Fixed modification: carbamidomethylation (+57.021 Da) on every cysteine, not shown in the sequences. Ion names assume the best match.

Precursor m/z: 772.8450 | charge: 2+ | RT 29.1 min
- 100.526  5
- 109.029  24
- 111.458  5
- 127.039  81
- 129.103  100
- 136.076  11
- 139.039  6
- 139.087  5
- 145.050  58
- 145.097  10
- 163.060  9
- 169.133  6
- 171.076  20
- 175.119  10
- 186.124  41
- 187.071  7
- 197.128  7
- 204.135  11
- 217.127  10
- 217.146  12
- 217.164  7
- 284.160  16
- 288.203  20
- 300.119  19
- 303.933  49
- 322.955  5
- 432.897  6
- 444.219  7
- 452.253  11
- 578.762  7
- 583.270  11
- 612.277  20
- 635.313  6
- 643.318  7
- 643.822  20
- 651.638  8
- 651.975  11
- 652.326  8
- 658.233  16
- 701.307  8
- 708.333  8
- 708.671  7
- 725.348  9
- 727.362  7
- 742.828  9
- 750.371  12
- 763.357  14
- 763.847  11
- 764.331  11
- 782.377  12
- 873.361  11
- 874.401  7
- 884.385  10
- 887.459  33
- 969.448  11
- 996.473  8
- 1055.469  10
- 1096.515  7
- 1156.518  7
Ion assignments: [(175.119, "y1+"), (288.203, "y2+"), (887.459, "y8+"), (300.119, "b3+"), (658.233, "b6+"), (763.847, "precursor-H2O++"), (764.331, "precursor-NH3++")]
ID: SPDNEDPGDSKDIR (90%)
Chemical formula: C61H97N19O28; Backbone bonds with an ion: 4 of 13; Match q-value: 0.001; Precursor neutral mass: 1543.675 Da

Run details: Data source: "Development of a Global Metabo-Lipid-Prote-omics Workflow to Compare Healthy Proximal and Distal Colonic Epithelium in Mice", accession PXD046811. Sample origin: Mus musculus. Sample details: genotype: wild type; health: healthy. Proteins were subjected to digestion with trypsin. Instrument: Q Exactive HF-X (fragmentation by HCD).